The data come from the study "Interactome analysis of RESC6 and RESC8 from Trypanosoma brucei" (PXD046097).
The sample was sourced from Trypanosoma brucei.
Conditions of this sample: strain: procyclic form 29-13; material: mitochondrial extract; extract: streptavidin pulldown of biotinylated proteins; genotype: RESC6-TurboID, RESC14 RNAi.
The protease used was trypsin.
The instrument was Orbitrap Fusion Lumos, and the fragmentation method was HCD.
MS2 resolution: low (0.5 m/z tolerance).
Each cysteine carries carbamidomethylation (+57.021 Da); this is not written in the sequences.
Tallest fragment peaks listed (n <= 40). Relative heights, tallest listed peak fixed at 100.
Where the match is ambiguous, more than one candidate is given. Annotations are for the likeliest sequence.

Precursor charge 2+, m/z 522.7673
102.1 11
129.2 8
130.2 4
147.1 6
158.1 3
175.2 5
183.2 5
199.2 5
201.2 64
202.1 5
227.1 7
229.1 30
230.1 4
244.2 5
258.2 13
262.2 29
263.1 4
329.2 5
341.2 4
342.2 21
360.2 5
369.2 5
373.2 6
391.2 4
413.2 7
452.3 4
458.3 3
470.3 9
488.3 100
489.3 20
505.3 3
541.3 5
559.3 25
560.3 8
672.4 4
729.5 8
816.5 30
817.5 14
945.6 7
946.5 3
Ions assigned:
- y1, 147.1
- y2, 262.2
- y3, 391.2
- y4, 488.3
- y5, 559.3
- y6, 672.4
- y7, 729.5
- y8, 816.5
- y9, 945.6
- b2, 229.1
- y1-H2O, 129.2
- y2-H2O, 244.2
- y4-H2O, 470.3
- y5-H2O, 541.3
- a2, 201.2
- a5, 458.3
- y4 iso1, 489.3
- y5 iso1, 560.3
- y8 iso1, 817.5
- y9 iso1, 946.5
Peptide: VESGLAPEDK
Assignment confidence: 0.99
Calculated monoisotopic mass: 1043.5135 Da
Share of listed intensity explained: 75%
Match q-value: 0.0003
From protein: RanBP2-type domain-containing protein (Tb10.70.1120, Q38B22)
Organism: Trypanosoma brucei